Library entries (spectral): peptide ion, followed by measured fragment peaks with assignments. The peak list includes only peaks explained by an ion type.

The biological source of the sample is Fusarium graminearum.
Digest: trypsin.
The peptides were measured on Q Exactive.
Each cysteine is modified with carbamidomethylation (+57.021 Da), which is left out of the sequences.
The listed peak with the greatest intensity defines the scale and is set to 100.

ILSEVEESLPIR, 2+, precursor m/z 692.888
102.056	5	immonium E
173.129	3	internal-LS-CO
175.120	17	y1
183.114	11	internal-LS-H2O
183.150	10	internal-LP-CO
189.087	6	internal-SE-CO
199.071	4	internal-SE-H2O
199.181	72	a2
201.124	14	internal-LS
211.108	6	internal-EV-H2O
211.145	6	internal-LP
217.082	18	internal-SE
227.176	33	b2
229.119	6	internal-EV
296.199	9	b3-H2O
298.140	3	internal-SEV-H2O
312.156	15	internal-LSE-H2O
314.208	5	b3
316.151	7	internal-SEV
330.167	6	internal-LSE
368.230	10	y3-NH3
385.257	22	y3
425.241	9	b4-H2O
429.237	5	internal-LSEV
443.251	3	b4
445.194	4	internal-SEVE
498.340	6	y4
524.308	3	b5-H2O
585.373	22	y5
714.418	26	y6
825.441	6	y7-H2O
843.459	53	y7
942.528	36	y8
1053.562	3	y9-H2O
1071.576	15	y9
1140.592	6	y10-H2O
1141.579	3	y10-NH3
1158.605	100	y10
1271.689	12	y11
Probability correct: 99%

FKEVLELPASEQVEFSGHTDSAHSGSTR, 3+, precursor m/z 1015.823
229.119	6	internal-EV
243.134	6	internal-LE
256.128	3	internal-PAS
259.143	3	b2-NH3
276.171	23	b2
342.203	9	internal-EVL
356.219	2	internal-LEL
357.175	2	internal-EQV
357.215	3	internal-KEV
385.172	2	internal-PASE
387.202	8	b3-H2O
405.214	24	b3
420.219	8	y4
470.301	3	internal-KEVL
471.246	6	internal-EVLE
476.288	6	a4
504.283	11	b4
507.254	12	y5
513.233	10	internal-PASEQ
589.373	4	a5
606.774	2	y12²⁺
612.299	5	internal-PASEQV
617.368	12	b5
644.312	12	y6
650.289	3	y13²⁺
715.347	5	y7
723.823	6	y14²⁺
728.396	4	b6-H2O
746.411	11	b6
779.339	2	y15-H2O²⁺
802.383	25	y8
831.499	4	a7
837.879	2	y16²⁺
841.484	4	b7-H2O
859.493	27	b7
893.401	4	y17-NH3²⁺
901.906	4	y17²⁺
917.407	9	y9
1018.457	18	y10
1045.473	3	y20²⁺
1084.986	14	y21-H2O²⁺
1085.486	21	y21-NH3²⁺
1093.992	100	y21²⁺
1141.538	6	y22-H2O²⁺
1150.534	21	y22²⁺
1155.517	9	y11
1206.055	6	y23-H2O²⁺
1212.538	15	y12
1215.057	19	y23²⁺
1262.585	4	y24-H2O²⁺
1271.606	20	y24²⁺
1299.568	21	y13
1321.141	10	y25²⁺
1376.655	3	b26-H2O²⁺
1377.151	6	b26-NH3²⁺
1385.646	11	b26²⁺
1446.641	17	y14
1557.666	4	y15-H2O
1575.676	20	y15
1802.804	3	y17
2018.886	3	y19
2186.962	6	y21
Probability correct: 99%

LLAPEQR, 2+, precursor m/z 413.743
70.066	17	immonium P
84.045	2	immonium E-H2O
86.097	100	immonium L/I
102.056	1	immonium E
112.088	1	immonium R-NH3
141.103	2	internal-AP-CO
157.134	2	internal-LA-CO
158.093	2	y1-NH3
169.098	2	internal-AP
175.120	11	y1
185.129	2	internal-LA
199.181	61	a2
227.103	2	internal-PE
227.176	38	b2
265.141	29	y4²⁺
286.152	2	y2-NH3
298.214	1	b3
300.659	4	y5²⁺
303.178	19	y2
355.161	2	internal-PEQ
432.221	6	y3
512.248	4	y4-NH3
529.275	35	y4
583.291	2	y5-NH3
600.312	35	y5
713.397	4	y6
Probability correct: 98%

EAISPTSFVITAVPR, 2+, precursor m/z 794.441
120.081	5	immonium F
157.098	2	internal-SP-CO
157.134	2	internal-AI-CO
171.113	4	internal-AV
173.093	12	a2
173.129	4	internal-IS-CO
175.119	6	y1
181.098	2	internal-PT-H2O
183.077	10	b2-H2O
183.113	2	internal-IS-H2O
185.092	4	internal-SP
185.128	2	internal-AI
187.144	2	internal-IT-CO
199.108	6	internal-PT
201.088	38	b2
201.123	10	internal-IS
215.140	2	internal-IT
255.145	2	y2-NH3
268.130	6	internal-SPT-H2O
268.165	10	internal-AVP
272.173	18	y2
286.141	5	internal-SPT
286.176	1	a3
296.161	9	b3-H2O
314.172	8	b3
371.240	7	y3
383.194	12	b4-H2O
401.206	7	b4
433.213	3	internal-PTSF
442.279	8	y4
532.279	6	internal-PTSFV
543.326	22	y5
594.344	7	y11²⁺
637.863	3	y12²⁺
645.359	2	internal-PTSFVI
656.411	30	y6
755.481	30	y7
902.552	21	y8
989.581	28	y9
1090.632	16	y10
1169.680	3	y11-H2O
1187.681	100	y11
1256.706	4	y12-H2O
1274.716	49	y12
1387.805	5	y13
Probability correct: 99%

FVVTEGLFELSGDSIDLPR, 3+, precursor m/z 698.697
173.129	12	internal-VT-CO
175.120	22	y1
183.115	7	internal-VT-H2O
201.124	18	internal-VT
219.150	49	a2
243.135	6	internal-EL
247.145	33	b2
255.145	15	y2-NH3
260.089	11	internal-SGD
272.172	36	y2
277.118	21	internal-FE
288.120	9	internal-TEG
318.183	7	internal-GLF
385.256	58	y3
500.284	51	y4
613.367	20	y5
700.405	47	y6
746.409	13	b7
815.429	26	y7
872.448	74	y8
959.482	100	y9
1072.563	17	y10
1201.598	13	y11
1348.677	14	y12
Probability correct: 99%

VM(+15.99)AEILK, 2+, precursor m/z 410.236
72.082	100	immonium V
84.045	5	immonium E-H2O
84.082	11	immonium K-NH3
86.097	39	immonium L/I
102.056	7	immonium E
104.054	8	immonium M
129.103	12	y1-H2O
130.087	9	y1-NH3
147.113	14	y1
183.113	4	b2-CH4SO
247.111	5	b2
254.150	7	b3-CH4SO
260.197	7	y2
314.172	6	internal-AEI
328.705	4	y6-CH4SO²⁺
348.124	4	internal-M(+15.99)AE
360.703	1	y6²⁺
373.278	2	y3
378.238	9	precursor-CH4SO²⁺
383.193	1	b4-CH4SO
419.197	1	a4
447.195	3	b4
461.211	2	internal-M(+15.99)AEI
496.279	2	b5-CH4SO
502.328	2	y4
573.365	9	y5
656.398	5	y6-CH4SO
720.404	5	y6
Probability correct: 99%